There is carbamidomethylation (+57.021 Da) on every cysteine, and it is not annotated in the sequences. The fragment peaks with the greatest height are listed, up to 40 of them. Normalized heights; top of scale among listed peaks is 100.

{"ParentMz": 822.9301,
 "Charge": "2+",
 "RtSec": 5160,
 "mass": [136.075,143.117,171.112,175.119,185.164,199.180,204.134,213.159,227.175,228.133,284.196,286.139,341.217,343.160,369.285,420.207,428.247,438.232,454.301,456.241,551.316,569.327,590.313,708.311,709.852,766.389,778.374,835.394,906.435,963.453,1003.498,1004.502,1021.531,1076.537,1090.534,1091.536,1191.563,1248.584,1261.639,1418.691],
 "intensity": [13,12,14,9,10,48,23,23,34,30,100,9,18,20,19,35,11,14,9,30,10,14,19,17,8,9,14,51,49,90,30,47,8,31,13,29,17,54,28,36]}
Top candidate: ILGLGDLGAGGMGISEGK, probability 0.90
Molecular formula: C70H121N19O24S | Matched intensity: 72% | Bond coverage: 13 of 17 | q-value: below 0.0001
Ion assignments: 204.134 is y2 +GK | 420.207 is y4 +SE | 590.313 is y6 +GI | 778.374 is y8 +GM | 835.394 is y9 +G | 906.435 is y10 +A | 963.453 is y11 +G | 1076.537 is y12 +L | 1191.563 is y13 +D | 1248.584 is y14 +G | 1418.691 is y16 +GL | 709.852 is y16(2+) | 766.389 is y17(2+) +L | 227.175 is b2 +IL | 284.196 is b3 +G | 454.301 is b5 +LG | 569.327 is b6 +D | 551.316 is b6-18 | 199.180 is a2 | 143.117 is int(LG-28) | 171.112 is int(LG) | 228.133 is int(GLG) | 286.139 is int(LGD) | 341.217 is int(LGLG) | 343.160 is int(GLGD)

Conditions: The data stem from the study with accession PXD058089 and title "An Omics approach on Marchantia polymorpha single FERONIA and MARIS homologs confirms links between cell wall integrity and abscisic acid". The sample was obtained from Marchantia polymorpha. The sample: run type: fraction series; material: thallus with rhizoids; pooled conditions: Tak-1, Tak-2, Mpfer-1, Mpmri-1; extract: strong cation exchange fractionation; fraction: SCX fraction 8. The protease used was trypsin. Instrument and fragmentation method: Q Exactive Plus, HCD.